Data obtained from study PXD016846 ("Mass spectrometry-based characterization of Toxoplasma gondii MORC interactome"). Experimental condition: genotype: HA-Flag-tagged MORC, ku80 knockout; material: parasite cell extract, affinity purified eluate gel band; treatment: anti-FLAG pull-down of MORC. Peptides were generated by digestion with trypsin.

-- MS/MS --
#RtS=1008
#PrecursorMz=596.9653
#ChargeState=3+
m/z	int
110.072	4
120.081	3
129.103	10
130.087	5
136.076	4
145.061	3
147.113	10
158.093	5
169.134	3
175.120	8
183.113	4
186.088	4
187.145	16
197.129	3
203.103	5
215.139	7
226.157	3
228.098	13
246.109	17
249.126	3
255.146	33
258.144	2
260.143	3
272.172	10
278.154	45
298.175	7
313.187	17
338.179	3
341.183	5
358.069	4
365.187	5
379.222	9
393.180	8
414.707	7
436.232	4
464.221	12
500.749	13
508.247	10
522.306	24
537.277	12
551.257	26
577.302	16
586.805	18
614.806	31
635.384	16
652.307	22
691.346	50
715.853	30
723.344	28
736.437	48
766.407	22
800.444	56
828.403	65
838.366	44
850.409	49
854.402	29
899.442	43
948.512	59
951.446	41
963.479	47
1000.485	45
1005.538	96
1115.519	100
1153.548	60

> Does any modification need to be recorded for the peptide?
None.

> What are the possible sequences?
SGTLTTLDTAHNIADMK - 99%

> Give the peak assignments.
mz,ion
1115.519,y10
828.403,y7
691.346,y6
278.154,y2
1000.485,y9
899.442,y8
614.806,y11^2+
715.853,y13^2+
246.109,b3
577.302,y5
228.098,b3-18
500.749,y9^2+
464.221,y4
147.113,y1
129.103,y1-18
393.180,y3
414.707,y7^2+
130.087,y1-17
341.183,b4-18
436.232,internal AHNI
110.072,immonium H
260.143,y2-18
145.061,b2
Probably mixed in: NAGPDTIALYR, charge 2, m/z 595.81; its peaks: y1 175.120, b2 186.088, y4 522.306, y5 635.384, y6 736.437, y8 948.512, y9 1005.538